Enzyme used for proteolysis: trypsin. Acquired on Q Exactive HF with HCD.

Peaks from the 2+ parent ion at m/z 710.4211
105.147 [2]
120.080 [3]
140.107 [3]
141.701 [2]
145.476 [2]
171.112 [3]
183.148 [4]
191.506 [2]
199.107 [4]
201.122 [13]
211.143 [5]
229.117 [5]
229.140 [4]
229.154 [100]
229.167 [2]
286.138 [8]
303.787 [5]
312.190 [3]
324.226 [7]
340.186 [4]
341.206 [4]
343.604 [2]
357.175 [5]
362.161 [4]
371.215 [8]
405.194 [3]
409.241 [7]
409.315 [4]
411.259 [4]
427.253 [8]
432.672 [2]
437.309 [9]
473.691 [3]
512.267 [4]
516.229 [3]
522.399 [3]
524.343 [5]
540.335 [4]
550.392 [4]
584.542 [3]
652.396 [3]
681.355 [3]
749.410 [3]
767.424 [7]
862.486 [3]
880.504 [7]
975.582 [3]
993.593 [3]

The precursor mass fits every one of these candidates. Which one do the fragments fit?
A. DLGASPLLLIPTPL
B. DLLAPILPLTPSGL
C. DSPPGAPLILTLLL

The answer is A. b and y ions matched in the spectrum: 9 for A, 1 for B and 0 for C.

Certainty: 99%
Ion assignments: y2 = 229.15, y4 = 427.25, y5 = 540.34, b2 = 229.12, b3 = 286.14, b4 = 357.18, b8 = 767.42, b9 = 880.50, b10 = 993.59, y2-H2O = 211.14, y3-H2O = 312.19, y4-H2O = 409.24, b8-H2O = 749.41, b10-H2O = 975.58, a2 = 201.12, int(LG) = 171.11, int(PT) = 199.11, int(PLL) = 324.23, int(SPLL) = 411.26, int(PLLL) = 437.31, int(PLLLI) = 550.39